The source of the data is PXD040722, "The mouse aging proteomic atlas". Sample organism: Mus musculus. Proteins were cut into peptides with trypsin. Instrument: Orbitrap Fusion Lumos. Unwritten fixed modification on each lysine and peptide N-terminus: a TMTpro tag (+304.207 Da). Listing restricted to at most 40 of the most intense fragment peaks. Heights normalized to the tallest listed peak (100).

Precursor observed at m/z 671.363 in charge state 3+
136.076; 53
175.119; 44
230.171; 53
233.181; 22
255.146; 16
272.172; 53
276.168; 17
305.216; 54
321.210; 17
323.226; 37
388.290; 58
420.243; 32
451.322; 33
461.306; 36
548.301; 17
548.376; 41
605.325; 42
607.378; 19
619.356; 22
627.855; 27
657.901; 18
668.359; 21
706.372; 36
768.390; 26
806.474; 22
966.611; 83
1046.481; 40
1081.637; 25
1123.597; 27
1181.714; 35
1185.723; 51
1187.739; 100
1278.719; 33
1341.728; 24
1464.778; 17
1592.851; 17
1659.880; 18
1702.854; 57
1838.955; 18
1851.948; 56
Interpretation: N[+0.9840]QGYYDYVKPR (0.99)
Modifications: deamidation on N1
Molecular formula: C80[13C]14H140N18[15N]4O26
Calculated mass: 2011.0660 Da
Matched intensity: 37%
Cleavages seen: 8 of 10
Protein's organism: Mus musculus
Fragment matches: {"y_1": 175.119, "y_2": 272.172, "y_5": 966.611, "y_6": 1081.637, "y_9": 1464.778, "y_10": 1592.851, "b_1": 420.243, "b_2": 548.301, "b_3": 605.325, "b_4": 768.390, "b_6": 1046.481, "y_2-NH3": 255.146, "immonium Y": 136.076, "intact tag": 305.216}